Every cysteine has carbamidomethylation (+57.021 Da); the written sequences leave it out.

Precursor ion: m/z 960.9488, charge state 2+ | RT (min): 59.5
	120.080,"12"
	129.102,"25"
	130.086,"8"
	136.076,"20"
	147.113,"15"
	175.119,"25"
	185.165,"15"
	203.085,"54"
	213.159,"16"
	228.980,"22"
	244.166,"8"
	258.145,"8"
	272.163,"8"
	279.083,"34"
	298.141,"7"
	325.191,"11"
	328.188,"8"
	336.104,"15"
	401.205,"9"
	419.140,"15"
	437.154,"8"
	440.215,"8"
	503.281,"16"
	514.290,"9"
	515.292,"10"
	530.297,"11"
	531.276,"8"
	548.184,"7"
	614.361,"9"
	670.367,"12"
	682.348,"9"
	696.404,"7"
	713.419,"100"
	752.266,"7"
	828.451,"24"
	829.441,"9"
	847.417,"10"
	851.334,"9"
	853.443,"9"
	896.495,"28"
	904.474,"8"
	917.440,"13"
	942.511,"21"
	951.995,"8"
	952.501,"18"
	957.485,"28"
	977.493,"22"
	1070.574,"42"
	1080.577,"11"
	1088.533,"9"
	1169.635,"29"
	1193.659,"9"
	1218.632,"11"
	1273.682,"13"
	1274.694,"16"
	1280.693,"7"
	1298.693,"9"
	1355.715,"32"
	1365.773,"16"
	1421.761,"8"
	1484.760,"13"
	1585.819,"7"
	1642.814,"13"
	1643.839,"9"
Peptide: MM(ox)GTEGEVIEDPLNLEK
Certainty: uncertain
Could also be: M(ox)MGTEGEVIEDPLNLEK [uncertain]
Observed mass: 1919.883 Da
Peak assignments, taking the likeliest candidate:
y1 147.113
y4 503.281
y6 713.419
y7 828.451
y8 957.485
y9 1070.574
y10 1169.635
y11 1298.693
y12 1355.715
y13 1484.760
y14 1585.819
y15 1642.814
b2 279.083
b3 336.104
b4 437.154
b7 752.266
b8 851.334
y1-H2O 129.102
y1-NH3 130.086
y2-H2O 258.145
y6-NH3 696.404
y11-H2O 1280.693
b4-H2O 419.140
b5-H2O 548.184
internal VI-CO 185.165
internal VI 213.159
internal DPLN 440.215

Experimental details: Sample details: organism: Metallosphaera javensis and Candidatus Micrarchaeota ARM-1; material: whole cells; treatment: co-culture with symbiont ARM-1. Digested with trypsin. Acquisition: HCD on Orbitrap Exploris 480.